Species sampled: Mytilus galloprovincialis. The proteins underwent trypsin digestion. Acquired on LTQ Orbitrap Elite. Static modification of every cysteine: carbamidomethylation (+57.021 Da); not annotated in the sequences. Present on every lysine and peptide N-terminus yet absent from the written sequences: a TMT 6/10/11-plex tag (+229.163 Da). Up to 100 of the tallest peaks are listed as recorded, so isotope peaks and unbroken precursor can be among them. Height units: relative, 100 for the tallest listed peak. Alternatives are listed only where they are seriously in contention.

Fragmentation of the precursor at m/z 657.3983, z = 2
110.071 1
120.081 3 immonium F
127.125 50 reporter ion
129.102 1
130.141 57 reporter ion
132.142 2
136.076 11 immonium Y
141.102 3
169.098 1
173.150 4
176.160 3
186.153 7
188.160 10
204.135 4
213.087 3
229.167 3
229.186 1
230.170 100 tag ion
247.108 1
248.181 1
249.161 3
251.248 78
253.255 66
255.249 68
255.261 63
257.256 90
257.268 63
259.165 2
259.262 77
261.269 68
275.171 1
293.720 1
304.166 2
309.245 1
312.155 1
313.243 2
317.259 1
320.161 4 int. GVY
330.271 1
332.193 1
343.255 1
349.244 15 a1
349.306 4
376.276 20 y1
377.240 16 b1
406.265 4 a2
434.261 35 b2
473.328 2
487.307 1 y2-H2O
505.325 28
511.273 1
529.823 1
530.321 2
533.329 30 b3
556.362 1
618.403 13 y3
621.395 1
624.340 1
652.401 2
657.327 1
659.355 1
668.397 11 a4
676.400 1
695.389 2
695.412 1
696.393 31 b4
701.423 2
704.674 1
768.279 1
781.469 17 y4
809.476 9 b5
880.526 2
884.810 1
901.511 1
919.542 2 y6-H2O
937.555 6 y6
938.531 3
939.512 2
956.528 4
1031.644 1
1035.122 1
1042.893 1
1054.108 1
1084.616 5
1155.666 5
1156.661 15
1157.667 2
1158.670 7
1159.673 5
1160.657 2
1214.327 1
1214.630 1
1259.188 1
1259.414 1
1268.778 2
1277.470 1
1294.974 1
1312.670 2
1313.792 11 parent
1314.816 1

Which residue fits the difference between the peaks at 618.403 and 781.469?
The difference is 163.066, which corresponds to tyrosine (Y), residue mass 163.063.

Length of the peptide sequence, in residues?
The peptide is 7 residues long.

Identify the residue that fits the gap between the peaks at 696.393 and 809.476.
Spacing 113.083 -> leucine or isoleucine (L/I), residue mass 113.084.

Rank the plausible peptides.
FGVYIEK (0.99)

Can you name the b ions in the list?
b1, b2, b3, b4 and b5.

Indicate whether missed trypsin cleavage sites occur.
None were missed.

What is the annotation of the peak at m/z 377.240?
The peak at m/z 377.240 is assigned to b1, which represents the first residue (F), charge 1+.